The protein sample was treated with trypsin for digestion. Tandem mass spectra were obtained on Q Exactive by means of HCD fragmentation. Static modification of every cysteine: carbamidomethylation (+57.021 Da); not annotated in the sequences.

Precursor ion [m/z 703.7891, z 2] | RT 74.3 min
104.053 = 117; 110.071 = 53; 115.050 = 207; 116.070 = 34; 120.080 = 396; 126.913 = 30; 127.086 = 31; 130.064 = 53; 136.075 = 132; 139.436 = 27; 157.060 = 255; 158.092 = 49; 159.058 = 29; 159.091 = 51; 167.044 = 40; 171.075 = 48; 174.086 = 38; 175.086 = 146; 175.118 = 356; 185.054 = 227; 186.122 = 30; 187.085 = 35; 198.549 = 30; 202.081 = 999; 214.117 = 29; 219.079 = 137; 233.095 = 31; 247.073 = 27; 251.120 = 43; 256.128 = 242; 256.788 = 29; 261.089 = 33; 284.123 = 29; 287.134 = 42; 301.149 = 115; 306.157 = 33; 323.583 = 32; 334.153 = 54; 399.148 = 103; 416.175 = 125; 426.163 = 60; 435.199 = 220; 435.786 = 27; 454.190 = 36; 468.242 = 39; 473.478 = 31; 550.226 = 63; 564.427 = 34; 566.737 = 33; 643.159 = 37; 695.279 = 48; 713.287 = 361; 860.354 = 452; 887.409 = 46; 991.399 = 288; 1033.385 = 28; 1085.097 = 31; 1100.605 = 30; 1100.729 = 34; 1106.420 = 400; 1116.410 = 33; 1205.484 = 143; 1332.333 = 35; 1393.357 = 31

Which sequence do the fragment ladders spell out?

Precursor (2+) at m/z 703.7891: neutral mass 1405.564 Da.

y series (read from the C-terminus; start 19.018, water plus a proton):
y1 175.118: +156.100 = R
y3 435.199: +260.081 = possibly E + M (order not shown)
y4 550.226: +115.027 = D
y5 713.287: +163.061 = Y
y6 860.354: +147.067 = F
y7 991.399: +131.045 = M
y8 1106.420: +115.021 = D
y9 1205.484: +99.064 = V
Step from the final y ion to the whole peptide (MH+): 201.09 = possibly N + S (order not shown)

b series (read from the N-terminus; start 1.007, a proton):
b2 202.081: +201.074 = possibly N + S (order not shown)
b3 301.149: +99.068 = V
b4 416.175: +115.026 = D

Together the steps give (201.074 Da)VDMFYD(260.081 Da)R, with each open stretch written as its mass.

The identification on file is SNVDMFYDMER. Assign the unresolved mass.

201.074 = SN (calculated 201.075)
260.081 = ME (calculated 260.083)
The peptide's calculated mass is 1405.564 Da.

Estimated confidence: 99%
Annotated peaks: 104.053 (immonium M) | 120.080 (immonium F) | 136.075 (immonium Y) | 158.092 (y1-NH3) | 174.086 (a2) | 175.118 (y1) | 185.054 (b2-NH3) | 186.122 (int(NV-CO)) | 202.081 (b2) | 214.117 (int(NV)) | 219.079 (int(DM-CO)) | 233.095 (int(ME-CO)) | 247.073 (int(DM)) | 261.089 (int(ME)) | 284.123 (b3-NH3) | 287.134 (y2-NH3) | 301.149 (b3) | 399.148 (b4-NH3) | 416.175 (b4) | 426.163 (int(FYD)) | 435.199 (y3) | 550.226 (y4) | 695.279 (prec-NH3^2) | 713.287 (y5) | 860.354 (y6) | 991.399 (y7) | 1106.420 (y8) | 1205.484 (y9)